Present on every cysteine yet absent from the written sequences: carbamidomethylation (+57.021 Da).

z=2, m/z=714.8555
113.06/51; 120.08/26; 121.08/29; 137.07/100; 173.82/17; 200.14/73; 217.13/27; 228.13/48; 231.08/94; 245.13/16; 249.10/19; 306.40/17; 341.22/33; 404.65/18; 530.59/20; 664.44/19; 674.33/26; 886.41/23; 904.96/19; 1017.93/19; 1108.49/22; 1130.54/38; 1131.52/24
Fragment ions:
120.08: F immonium
200.14: a2
228.13: b2
674.33: y6
886.41: y8
1130.54: y10
Possible identities:
#1 NIAPFPDPVDESK	probable
Precursor mass error: +2.2 ppm
Intensity explained: 30%
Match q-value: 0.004

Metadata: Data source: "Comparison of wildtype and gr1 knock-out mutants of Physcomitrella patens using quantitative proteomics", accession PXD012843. Sample source (organism): Physcomitrium patens. Experimental condition: material: protonema; treatment: high light; time: 1 h; mixed genotypes: wild type background (plastid roGFP2 sensor line) and gr1 knockout. Digest: trypsin. Acquired on Q Exactive with HCD.